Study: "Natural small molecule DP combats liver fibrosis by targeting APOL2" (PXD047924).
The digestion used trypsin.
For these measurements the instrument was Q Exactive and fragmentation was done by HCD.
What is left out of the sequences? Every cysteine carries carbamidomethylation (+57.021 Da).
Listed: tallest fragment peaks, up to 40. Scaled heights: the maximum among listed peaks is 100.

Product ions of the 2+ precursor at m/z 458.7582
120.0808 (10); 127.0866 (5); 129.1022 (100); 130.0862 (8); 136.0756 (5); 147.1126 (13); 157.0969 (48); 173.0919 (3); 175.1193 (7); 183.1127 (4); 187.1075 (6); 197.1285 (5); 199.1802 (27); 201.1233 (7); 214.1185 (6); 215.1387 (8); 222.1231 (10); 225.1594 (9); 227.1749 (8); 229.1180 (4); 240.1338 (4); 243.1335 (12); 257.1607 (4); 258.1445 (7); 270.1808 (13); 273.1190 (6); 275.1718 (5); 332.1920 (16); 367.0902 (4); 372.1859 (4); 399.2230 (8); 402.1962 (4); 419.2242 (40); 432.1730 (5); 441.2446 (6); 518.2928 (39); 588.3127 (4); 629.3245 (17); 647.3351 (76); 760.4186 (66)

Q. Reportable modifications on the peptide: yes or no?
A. Yes. Modification(s): carbamylation on the N-terminus.

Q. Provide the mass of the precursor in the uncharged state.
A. (m/z − 1.00728) × 2 = 915.502 Da.

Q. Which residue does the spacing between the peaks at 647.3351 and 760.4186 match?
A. The residue mass of leucine or isoleucine (L/I) is 113.0841, which matches the gap of 113.0835.

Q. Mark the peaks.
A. 147.1126 -> y1 +K, 275.1718 -> y2 +Q, 332.1920 -> y3 +G, 419.2242 -> y4 +S, 518.2928 -> y5 +V, 647.3351 -> y6 +E, 760.4186 -> y7 +I, 157.0969 -> b1 +(+43.01)-I, 270.1808 -> b2 +I, 399.2230 -> b3 +E, 130.0862 -> y1-NH3, 257.1607 -> y2-H2O, 258.1445 -> y2-NH3, 402.1962 -> y4-NH3, 629.3245 -> y6-H2O, 129.1022 -> a1, 187.1075 -> int VS, 201.1233 -> int EV-CO, 215.1387 -> int IE-CO, 229.1180 -> int EV, 243.1335 -> int IE, 273.1190 -> int SGQ, 372.1859 -> int VSGQ

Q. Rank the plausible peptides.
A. (+43.01)-IIEVSGQK, probable